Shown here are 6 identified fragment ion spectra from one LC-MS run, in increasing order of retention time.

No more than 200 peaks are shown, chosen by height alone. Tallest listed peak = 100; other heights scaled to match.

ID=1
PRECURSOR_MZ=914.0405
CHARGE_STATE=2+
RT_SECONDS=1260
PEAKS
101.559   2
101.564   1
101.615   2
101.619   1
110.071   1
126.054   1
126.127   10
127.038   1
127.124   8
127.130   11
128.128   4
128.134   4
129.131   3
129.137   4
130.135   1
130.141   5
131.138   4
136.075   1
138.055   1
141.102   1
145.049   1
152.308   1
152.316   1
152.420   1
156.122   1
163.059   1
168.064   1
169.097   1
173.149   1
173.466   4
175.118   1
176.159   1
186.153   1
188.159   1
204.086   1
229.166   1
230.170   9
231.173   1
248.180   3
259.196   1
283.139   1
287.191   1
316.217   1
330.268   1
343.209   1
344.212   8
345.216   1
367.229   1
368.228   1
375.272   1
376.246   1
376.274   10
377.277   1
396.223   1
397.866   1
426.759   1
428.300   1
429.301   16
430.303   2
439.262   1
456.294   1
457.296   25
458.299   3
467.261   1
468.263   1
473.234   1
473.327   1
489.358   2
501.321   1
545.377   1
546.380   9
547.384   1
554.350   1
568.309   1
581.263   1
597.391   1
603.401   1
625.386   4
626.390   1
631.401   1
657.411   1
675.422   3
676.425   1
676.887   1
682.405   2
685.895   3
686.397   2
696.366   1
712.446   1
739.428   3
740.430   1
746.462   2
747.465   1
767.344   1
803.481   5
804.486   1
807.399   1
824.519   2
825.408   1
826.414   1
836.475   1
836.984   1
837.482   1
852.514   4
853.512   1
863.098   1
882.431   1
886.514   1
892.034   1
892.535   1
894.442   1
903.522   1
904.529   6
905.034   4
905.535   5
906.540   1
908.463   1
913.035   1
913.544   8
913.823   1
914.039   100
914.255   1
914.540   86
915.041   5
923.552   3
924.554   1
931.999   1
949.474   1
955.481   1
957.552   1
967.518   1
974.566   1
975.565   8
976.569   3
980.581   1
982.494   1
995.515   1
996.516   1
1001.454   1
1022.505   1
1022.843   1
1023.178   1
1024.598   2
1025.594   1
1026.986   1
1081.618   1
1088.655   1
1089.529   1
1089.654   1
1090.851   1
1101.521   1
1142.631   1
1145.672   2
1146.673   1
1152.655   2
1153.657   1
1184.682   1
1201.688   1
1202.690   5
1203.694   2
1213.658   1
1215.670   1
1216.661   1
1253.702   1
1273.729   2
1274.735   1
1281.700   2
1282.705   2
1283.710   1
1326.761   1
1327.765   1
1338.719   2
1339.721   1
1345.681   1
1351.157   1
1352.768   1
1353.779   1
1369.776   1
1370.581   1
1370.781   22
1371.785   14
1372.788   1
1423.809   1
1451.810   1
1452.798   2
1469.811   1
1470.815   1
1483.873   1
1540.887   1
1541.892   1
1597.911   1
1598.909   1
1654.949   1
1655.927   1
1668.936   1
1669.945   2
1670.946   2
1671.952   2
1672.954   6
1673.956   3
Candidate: [TMT6plex]-GGIPAGGIATGAEGIK[TMT6plex] (confidence 0.99)
Labelled peaks: 126.13 reporter ion | 127.12 reporter ion | 127.13 reporter ion | 128.13 reporter ion | 128.13 reporter ion | 129.13 reporter ion | 129.14 reporter ion | 130.14 reporter ion | 130.14 reporter ion | 131.14 reporter ion | 141.10 internal PA-CO | 169.10 internal PA | 230.17 whole tag | 231.17 whole tag isotope | 259.20 a1 | 283.14 internal PAGG | 287.19 b1 | 316.22 a2 | 344.21 b2 | 345.22 b2 isotope | 376.27 y1 | 377.28 y1 isotope | 396.22 internal PAGGI | 429.30 a3 | 430.30 a3 isotope | 457.30 b3 | 458.30 b3 isotope | 467.26 internal PAGGIA | 468.26 internal PAGGIA isotope | 489.36 y2 | 546.38 y3 | 547.38 y3 isotope | 554.35 b4 | 597.39 a5 | 625.39 b5 | 626.39 b5 isotope | 657.41 y4-H2O | 675.42 y4 | 676.43 y4 isotope | 676.89 y13-H2O++ | 682.41 b6 | 685.90 y13++ | 686.40 y13++ isotope | 739.43 b7 | 740.43 b7 isotope | 746.46 y5 | 747.47 y5 isotope | 803.48 y6 | 804.49 y6 isotope | 824.52 a8 | 852.51 b8 | 853.51 b8 isotope | 886.51 y7-H2O | 904.53 y7 | 905.54 y7 isotope | 906.54 y7 2nd isotope | 914.04 prec++ | 914.54 prec++ isotope | 915.04 prec++ 2nd isotope | 923.55 b9 | 924.55 b9 isotope | 957.55 y8-H2O | 975.57 y8 | 976.57 y8 isotope | 1024.60 b10 | 1025.59 b10 isotope | 1081.62 b11 | 1088.66 y9 | 1089.65 y9 isotope | 1145.67 y10 | 1146.67 y10 isotope | 1152.66 b12 | 1153.66 b12 isotope | 1184.68 y11-H2O | 1202.69 y11 | 1203.69 y11 isotope | 1253.70 a13 | 1273.73 y12 | 1274.74 y12 isotope | 1281.70 b13 | 1282.71 b13 isotope | 1283.71 b13 2nd isotope | 1338.72 b14 | 1339.72 b14 isotope | 1352.77 y13-H2O | 1353.78 y13-H2O isotope | 1370.78 y13 | 1371.79 y13 isotope | 1372.79 y13 2nd isotope | 1423.81 a15 | 1451.81 b15 | 1483.87 y14 | 1540.89 y15 | 1541.89 y15 isotope

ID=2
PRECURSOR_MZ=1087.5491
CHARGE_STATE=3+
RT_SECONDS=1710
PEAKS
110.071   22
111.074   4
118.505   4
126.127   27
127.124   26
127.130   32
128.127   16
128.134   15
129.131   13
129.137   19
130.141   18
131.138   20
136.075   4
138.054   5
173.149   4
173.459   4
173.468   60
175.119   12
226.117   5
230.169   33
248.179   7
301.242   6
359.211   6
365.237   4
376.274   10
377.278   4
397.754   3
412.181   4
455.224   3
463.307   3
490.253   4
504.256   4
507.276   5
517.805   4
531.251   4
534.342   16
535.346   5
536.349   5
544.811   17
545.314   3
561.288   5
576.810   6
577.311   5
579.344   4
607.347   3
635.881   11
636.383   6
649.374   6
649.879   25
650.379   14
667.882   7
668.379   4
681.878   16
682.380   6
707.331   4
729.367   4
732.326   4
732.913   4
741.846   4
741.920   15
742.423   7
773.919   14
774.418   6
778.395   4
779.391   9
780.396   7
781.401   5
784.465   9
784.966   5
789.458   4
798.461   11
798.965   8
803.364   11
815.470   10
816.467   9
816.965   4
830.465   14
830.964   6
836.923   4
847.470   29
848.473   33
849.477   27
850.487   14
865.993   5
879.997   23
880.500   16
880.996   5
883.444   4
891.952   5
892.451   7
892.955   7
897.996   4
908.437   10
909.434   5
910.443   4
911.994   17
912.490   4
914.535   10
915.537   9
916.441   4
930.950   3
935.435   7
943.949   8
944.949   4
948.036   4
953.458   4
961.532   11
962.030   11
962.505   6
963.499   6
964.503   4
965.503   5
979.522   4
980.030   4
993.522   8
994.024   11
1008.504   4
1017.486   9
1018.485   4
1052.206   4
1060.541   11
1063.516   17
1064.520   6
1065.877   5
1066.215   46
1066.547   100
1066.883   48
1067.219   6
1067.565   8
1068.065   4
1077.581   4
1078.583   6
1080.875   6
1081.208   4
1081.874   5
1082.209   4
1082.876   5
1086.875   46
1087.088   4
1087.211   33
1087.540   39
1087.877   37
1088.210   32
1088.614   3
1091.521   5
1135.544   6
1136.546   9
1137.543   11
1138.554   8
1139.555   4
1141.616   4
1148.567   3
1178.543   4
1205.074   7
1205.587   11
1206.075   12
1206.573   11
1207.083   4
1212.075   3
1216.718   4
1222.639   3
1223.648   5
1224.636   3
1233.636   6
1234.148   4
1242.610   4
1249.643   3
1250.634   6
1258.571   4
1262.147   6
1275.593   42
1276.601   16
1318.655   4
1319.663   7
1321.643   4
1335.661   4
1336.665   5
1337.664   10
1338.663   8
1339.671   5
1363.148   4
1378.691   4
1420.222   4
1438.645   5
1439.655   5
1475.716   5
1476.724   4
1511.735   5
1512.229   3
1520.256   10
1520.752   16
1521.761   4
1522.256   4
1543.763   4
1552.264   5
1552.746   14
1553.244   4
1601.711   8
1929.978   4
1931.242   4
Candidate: [TMT6plex]-EMASM[Oxidation]K[TMT6plex]PLPSIYYPDFIAANQEDR (confidence 0.95)
Labelled peaks: 126.13 reporter ion | 127.12 reporter ion | 127.13 reporter ion | 128.13 reporter ion | 128.13 reporter ion | 129.13 reporter ion | 129.14 reporter ion | 130.14 reporter ion | 131.14 reporter ion | 136.08 Imm-Y | 175.12 y1 | 230.17 whole tag | 359.21 b1 | 490.25 b2 | 561.29 b3 | 576.81 b6++ | 577.31 b6++ isotope | 681.88 b8++ | 682.38 b8++ isotope | 732.33 y6 | 773.92 b10++ | 774.42 b10++ isotope | 803.36 y7 | 830.47 b11++ | 830.96 b11++ isotope | 911.99 b12++ | 912.49 b12++ isotope | 916.44 y8 | 993.52 b13++ | 994.02 b13++ isotope | 1063.52 y9 | 1064.52 y9 isotope | 1066.22 prec-CH4SO+++ | 1066.55 prec-CH4SO+++ isotope | 1066.88 prec-CH4SO+++ 2nd isotope | 1067.22 prec-CH4SO+++ 3rd isotope | 1088.61 b6-CH4SO | 1178.54 y10 | 1224.64 y19-H2O++ | 1233.64 y19++ | 1258.57 y11-NH3 | 1275.59 y11 | 1276.60 y11 isotope | 1438.65 y12 | 1439.66 y12 isotope | 1543.76 b23++ | 1601.71 y13

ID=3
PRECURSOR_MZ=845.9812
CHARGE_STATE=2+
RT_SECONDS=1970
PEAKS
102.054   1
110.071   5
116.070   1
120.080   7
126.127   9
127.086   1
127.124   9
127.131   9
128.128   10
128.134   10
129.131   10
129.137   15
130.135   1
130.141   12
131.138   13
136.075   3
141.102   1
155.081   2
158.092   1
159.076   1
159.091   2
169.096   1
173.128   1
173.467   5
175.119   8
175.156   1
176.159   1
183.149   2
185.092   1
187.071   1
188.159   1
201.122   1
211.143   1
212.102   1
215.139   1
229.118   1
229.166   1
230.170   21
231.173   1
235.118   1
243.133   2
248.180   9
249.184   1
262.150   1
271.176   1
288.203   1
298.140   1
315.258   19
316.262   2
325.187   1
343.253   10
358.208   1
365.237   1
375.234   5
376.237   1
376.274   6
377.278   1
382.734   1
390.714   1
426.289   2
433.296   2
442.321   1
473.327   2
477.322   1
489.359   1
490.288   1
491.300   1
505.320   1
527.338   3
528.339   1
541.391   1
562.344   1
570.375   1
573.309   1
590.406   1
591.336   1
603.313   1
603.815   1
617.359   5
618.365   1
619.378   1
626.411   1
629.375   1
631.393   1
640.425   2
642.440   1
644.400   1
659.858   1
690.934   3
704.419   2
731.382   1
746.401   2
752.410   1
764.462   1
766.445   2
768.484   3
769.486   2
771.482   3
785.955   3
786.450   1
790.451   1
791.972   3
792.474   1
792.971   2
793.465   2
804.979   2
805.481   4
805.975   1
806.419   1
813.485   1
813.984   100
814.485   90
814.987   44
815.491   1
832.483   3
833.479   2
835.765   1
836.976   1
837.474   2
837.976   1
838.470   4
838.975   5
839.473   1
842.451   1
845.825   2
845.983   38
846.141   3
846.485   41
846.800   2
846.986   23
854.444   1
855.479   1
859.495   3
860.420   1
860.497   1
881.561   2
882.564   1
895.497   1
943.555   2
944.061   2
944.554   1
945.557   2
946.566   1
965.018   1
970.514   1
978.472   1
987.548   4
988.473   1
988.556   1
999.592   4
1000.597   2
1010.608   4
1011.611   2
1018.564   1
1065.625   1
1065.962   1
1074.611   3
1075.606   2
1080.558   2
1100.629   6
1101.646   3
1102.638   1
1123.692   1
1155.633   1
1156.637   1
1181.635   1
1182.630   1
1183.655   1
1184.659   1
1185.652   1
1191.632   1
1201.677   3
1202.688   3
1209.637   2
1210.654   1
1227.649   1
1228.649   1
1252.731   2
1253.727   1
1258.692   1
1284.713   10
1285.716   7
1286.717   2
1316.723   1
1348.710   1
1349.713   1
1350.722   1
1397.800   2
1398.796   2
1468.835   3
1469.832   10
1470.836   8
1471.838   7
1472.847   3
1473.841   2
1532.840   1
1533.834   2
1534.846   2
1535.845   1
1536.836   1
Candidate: [TMT6plex]-IM[Oxidation]TIQIELESLR (confidence 0.99)
Labelled peaks: 102.05 Imm-E | 126.13 reporter ion | 127.12 reporter ion | 127.13 reporter ion | 128.13 reporter ion | 128.13 reporter ion | 129.13 reporter ion | 129.14 reporter ion | 130.14 reporter ion | 130.14 reporter ion | 131.14 reporter ion | 158.09 y1-NH3 | 175.12 y1 | 230.17 whole tag | 231.17 whole tag isotope | 271.18 y2-NH3 | 288.20 y2 | 315.26 a1 | 316.26 a1 isotope | 343.25 b1 | 358.21 y3-NH3 | 375.23 y3 | 376.24 y3 isotope | 426.29 b2-CH4SO | 490.29 b2 | 527.34 b3-CH4SO | 528.34 b3-CH4SO isotope | 591.34 b3 | 617.36 y5 | 618.37 y5 isotope | 640.43 b4-CH4SO | 704.42 b4 | 746.40 y6 | 768.48 b5-CH4SO | 769.49 b5-CH4SO isotope | 813.98 prec-CH4SO++ | 814.49 prec-CH4SO++ isotope | 814.99 prec-CH4SO++ 2nd isotope | 815.49 prec-CH4SO++ 3rd isotope | 832.48 b5 | 833.48 b5 isotope | 836.98 prec-H2O++ | 837.47 prec-NH3++ | 837.98 prec-NH3++ isotope | 842.45 y7-NH3 | 845.98 prec++ | 846.49 prec++ isotope | 846.99 prec++ 2nd isotope | 881.56 b6-CH4SO | 882.56 b6-CH4SO isotope | 945.56 b6 | 946.57 b6 isotope | 970.51 y8-NH3 | 987.55 y8 | 988.56 y8 isotope | 1010.61 b7-CH4SO | 1011.61 b7-CH4SO isotope | 1074.61 b7 | 1075.61 b7 isotope | 1100.63 y9 | 1123.69 b8-CH4SO | 1183.66 y10-H2O | 1184.66 y10-NH3 | 1185.65 y10-NH3 isotope | 1201.68 y10 | 1202.69 y10 isotope | 1252.73 b9-CH4SO | 1253.73 b9-CH4SO isotope | 1284.71 y11-CH4SO | 1285.72 y11-CH4SO isotope | 1286.72 y11-CH4SO 2nd isotope | 1316.72 b9 | 1348.71 y11 | 1349.71 y11 isotope | 1350.72 y11 2nd isotope

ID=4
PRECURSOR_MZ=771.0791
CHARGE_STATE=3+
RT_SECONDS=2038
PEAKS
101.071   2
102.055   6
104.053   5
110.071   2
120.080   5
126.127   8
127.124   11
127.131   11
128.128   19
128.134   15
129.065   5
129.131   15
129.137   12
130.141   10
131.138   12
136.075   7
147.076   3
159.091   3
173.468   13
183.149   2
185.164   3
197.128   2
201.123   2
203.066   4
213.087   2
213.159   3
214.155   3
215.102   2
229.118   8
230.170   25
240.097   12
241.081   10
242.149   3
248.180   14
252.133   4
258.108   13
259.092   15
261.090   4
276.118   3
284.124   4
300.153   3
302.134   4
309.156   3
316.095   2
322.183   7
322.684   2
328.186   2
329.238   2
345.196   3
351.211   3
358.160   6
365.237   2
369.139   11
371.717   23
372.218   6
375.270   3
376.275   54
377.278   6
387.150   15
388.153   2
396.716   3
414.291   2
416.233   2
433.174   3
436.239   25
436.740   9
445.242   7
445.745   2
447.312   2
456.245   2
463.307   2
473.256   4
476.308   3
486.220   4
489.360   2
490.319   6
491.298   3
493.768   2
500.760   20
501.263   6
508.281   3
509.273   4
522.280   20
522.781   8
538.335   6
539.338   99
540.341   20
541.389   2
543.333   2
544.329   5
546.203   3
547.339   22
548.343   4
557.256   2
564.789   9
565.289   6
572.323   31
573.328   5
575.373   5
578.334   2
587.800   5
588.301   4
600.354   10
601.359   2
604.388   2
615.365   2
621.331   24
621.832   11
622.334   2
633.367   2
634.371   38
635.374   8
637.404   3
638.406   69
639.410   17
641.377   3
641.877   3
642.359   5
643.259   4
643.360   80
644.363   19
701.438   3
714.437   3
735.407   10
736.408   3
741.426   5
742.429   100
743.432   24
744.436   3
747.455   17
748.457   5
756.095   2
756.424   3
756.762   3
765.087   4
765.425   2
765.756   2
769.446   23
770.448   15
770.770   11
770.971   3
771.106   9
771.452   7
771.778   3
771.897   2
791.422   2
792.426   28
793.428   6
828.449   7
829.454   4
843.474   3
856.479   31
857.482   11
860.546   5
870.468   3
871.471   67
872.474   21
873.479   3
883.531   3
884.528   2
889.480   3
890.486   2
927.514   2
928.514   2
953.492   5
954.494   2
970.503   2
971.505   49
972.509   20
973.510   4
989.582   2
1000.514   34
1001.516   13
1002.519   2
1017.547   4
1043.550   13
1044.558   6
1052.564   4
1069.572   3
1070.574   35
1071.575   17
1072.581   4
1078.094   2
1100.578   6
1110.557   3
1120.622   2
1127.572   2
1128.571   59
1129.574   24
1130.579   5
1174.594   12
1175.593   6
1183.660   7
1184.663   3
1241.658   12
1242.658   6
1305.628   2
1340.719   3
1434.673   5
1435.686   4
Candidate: [TMT6plex]-DAGVAVEEQIVDSMVYK[TMT6plex] (confidence 0.99)
Labelled peaks: 101.07 Imm-Q | 102.06 Imm-E | 104.05 Imm-M | 126.13 reporter ion | 127.12 reporter ion | 127.13 reporter ion | 128.13 reporter ion | 128.13 reporter ion | 129.07 internal AG | 129.13 reporter ion | 129.14 reporter ion | 130.14 reporter ion | 131.14 reporter ion | 136.08 Imm-Y | 185.16 internal IV-CO | 201.12 internal VE-CO | 203.07 internal DS | 213.16 internal IV | 214.16 internal QI-CO | 215.10 internal VD | 229.12 internal VE | 230.17 whole tag | 240.10 internal EQ-H2O | 241.08 internal EE-H2O | 242.15 internal QI | 258.11 internal EQ | 259.09 internal EE | 284.12 internal VDS-H2O | 300.15 internal AVE | 302.13 internal VDS | 328.19 internal IVD | 345.20 b1 | 358.16 internal VEE | 369.14 internal EEQ-H2O | 376.28 y1 | 377.28 y1 isotope | 387.15 internal EEQ | 388.15 internal EEQ isotope | 416.23 b2 | 433.17 internal VDSM | 456.25 internal QIVD | 473.26 b3 | 486.22 internal VEEQ | 539.34 y2 | 540.34 y2 isotope | 544.33 a4 | 572.32 b4 | 573.33 b4 isotope | 615.37 a5 | 638.41 y3 | 639.41 y3 isotope | 643.36 b5 | 644.36 b5 isotope | 714.44 a6 | 742.43 b6 | 743.43 b6 isotope | 744.44 b6 2nd isotope | 769.45 y4 | 770.45 y4 isotope | 843.47 a7 | 856.48 y5 | 857.48 y5 isotope | 871.47 b7 | 872.47 b7 isotope | 873.48 b7 2nd isotope | 953.49 y6-H2O | 954.49 y6-H2O isotope | 971.51 y6 | 972.51 y6 isotope | 973.51 y6 2nd isotope | 1000.51 b8 | 1001.52 b8 isotope | 1002.52 b8 2nd isotope | 1052.56 y7-H2O | 1070.57 y7 | 1071.58 y7 isotope | 1072.58 y7 2nd isotope | 1100.58 a9 | 1110.56 b9-H2O | 1128.57 b9 | 1129.57 b9 isotope | 1130.58 b9 2nd isotope | 1183.66 y8 | 1184.66 y8 isotope | 1241.66 b10 | 1242.66 b10 isotope | 1340.72 b11

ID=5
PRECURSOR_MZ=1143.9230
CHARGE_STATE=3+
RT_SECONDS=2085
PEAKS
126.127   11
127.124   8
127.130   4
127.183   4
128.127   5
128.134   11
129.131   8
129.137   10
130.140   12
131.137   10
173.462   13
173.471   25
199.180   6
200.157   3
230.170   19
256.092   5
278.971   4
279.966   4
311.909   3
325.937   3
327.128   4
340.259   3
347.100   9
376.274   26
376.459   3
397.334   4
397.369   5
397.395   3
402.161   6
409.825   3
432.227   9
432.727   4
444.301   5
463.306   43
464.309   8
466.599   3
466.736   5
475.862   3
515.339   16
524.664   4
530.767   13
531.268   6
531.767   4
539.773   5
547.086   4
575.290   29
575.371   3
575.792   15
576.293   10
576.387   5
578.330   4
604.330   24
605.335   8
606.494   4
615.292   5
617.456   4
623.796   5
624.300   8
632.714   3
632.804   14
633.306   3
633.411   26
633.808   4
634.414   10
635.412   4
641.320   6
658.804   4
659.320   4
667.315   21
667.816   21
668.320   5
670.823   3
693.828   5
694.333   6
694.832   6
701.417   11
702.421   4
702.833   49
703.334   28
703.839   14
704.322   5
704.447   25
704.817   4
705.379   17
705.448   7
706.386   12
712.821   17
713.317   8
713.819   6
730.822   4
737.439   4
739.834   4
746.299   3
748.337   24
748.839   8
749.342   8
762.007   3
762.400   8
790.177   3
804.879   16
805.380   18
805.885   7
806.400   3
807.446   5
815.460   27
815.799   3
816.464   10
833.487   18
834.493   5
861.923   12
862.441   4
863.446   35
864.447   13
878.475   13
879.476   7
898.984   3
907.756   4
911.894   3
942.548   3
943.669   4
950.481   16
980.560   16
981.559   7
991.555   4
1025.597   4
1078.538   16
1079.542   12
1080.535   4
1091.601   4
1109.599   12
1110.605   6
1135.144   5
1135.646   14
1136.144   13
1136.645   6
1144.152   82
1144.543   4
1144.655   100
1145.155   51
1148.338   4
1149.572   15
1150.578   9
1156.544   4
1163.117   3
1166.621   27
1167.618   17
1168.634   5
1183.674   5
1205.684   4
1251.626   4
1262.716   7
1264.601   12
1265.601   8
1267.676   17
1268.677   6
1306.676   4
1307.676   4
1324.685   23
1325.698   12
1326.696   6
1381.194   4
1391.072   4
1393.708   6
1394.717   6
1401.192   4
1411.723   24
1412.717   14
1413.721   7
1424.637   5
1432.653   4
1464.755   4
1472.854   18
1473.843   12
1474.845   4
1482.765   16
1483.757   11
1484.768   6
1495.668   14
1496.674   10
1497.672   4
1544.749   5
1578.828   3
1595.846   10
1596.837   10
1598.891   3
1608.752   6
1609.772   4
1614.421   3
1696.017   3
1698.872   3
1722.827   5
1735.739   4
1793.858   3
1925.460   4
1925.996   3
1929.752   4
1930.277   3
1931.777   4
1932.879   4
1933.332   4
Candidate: [TMT6plex]-NM[Oxidation]ITGTSQADC[Carbamidomethyl]AILIIASGTGEFEAGISK[TMT6plex] (confidence 0.99)
Labelled peaks: 126.13 reporter ion | 127.12 reporter ion | 127.13 reporter ion | 128.13 reporter ion | 128.13 reporter ion | 129.13 reporter ion | 129.14 reporter ion | 130.14 reporter ion | 131.14 reporter ion | 230.17 whole tag | 340.26 internal ILI | 347.10 internal ADC[Carbamidomethyl] | 376.27 y1 | 402.16 internal SQAD | 463.31 y2 | 464.31 y2 isotope | 576.39 y3 | 604.33 b3 | 605.34 b3 isotope | 633.41 y4 | 634.41 y4 isotope | 704.45 y5 | 705.38 b4 | 705.45 y5 isotope | 706.39 b4 isotope | 762.40 b5 | 833.49 y6 | 834.49 y6 isotope | 863.45 b6 | 864.45 b6 isotope | 950.48 b7 | 980.56 y7 | 981.56 y7 isotope | 1078.54 b8 | 1079.54 b8 isotope | 1091.60 y8-H2O | 1109.60 y8 | 1110.61 y8 isotope | 1149.57 b9 | 1150.58 b9 isotope | 1166.62 y9 | 1167.62 y9 isotope | 1264.60 b10 | 1265.60 b10 isotope | 1267.68 y10 | 1268.68 y10 isotope | 1306.68 y11-H2O | 1307.68 y11-H2O isotope | 1324.69 y11 | 1325.70 y11 isotope | 1326.70 y11 2nd isotope | 1393.71 y12-H2O | 1394.72 y12-H2O isotope | 1411.72 y12 | 1412.72 y12 isotope | 1413.72 y12 2nd isotope | 1424.64 b11 | 1464.76 y13-H2O | 1482.77 y13 | 1483.76 y13 isotope | 1484.77 y13 2nd isotope | 1495.67 b12 | 1496.67 b12 isotope | 1497.67 b12 2nd isotope | 1544.75 b13-CH4SO | 1578.83 y14-NH3 | 1595.85 y14 | 1596.84 y14 isotope | 1608.75 b13

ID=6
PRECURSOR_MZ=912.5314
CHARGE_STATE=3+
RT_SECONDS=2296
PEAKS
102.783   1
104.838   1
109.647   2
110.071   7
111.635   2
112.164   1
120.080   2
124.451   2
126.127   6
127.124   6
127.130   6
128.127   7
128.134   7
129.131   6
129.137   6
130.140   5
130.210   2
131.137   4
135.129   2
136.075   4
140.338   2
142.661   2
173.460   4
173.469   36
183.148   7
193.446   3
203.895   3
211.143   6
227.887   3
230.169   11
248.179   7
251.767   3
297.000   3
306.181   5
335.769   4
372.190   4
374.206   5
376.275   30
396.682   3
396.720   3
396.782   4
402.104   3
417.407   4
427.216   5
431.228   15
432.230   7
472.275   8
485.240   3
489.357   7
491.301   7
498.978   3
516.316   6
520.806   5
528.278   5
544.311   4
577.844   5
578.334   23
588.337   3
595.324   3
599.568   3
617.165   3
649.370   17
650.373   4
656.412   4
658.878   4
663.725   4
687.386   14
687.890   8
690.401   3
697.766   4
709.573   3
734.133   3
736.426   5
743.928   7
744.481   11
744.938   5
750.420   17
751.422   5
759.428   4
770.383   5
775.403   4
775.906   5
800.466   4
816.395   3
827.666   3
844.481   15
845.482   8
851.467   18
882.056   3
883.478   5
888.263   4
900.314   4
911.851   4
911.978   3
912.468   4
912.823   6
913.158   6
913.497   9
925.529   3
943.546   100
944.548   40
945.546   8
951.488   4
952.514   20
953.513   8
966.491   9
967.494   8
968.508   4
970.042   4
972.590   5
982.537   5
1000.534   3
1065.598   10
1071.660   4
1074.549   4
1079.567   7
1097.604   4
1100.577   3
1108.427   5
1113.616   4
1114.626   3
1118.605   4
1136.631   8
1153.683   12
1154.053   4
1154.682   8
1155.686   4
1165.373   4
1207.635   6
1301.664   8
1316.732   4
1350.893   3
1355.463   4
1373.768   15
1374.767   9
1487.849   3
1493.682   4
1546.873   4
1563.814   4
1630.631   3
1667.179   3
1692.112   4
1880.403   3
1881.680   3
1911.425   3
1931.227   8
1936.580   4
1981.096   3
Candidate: [TMT6plex]-LALEMGVPIYGILALTTTASDK[TMT6plex] (confidence 0.90)
Labelled peaks: 126.13 reporter ion | 127.12 reporter ion | 127.13 reporter ion | 128.13 reporter ion | 128.13 reporter ion | 129.13 reporter ion | 129.14 reporter ion | 130.14 reporter ion | 131.14 reporter ion | 136.08 Imm-Y | 183.15 internal PI-CO | 211.14 internal PI | 230.17 whole tag | 374.21 internal PIY | 376.28 y1 | 431.23 internal PIYG | 432.23 internal PIYG isotope | 491.30 y2 | 544.31 internal PIYGI | 578.33 y3 | 649.37 y4 | 650.37 y4 isotope | 656.41 b4 | 750.42 y5 | 751.42 y5 isotope | 844.48 b6 | 845.48 b6 isotope | 851.47 y6 | 925.53 b7-H2O | 943.55 b7 | 944.55 b7 isotope | 945.55 b7 2nd isotope | 952.51 y7 | 953.51 y7 isotope | 1065.60 y8 | 1136.63 y9 | 1153.68 b9 | 1154.68 b9 isotope | 1155.69 b9 2nd isotope | 1373.77 b11 | 1374.77 b11 isotope

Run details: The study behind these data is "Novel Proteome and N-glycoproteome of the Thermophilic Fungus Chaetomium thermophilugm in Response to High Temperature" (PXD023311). The origin of the sample is Thermochaetoides thermophila. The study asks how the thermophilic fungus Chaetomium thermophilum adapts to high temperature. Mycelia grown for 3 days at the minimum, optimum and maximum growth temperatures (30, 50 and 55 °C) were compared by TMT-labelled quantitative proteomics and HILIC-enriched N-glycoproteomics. The protease used was trypsin. Instrument = Q Exactive Plus; fragmentation = HCD.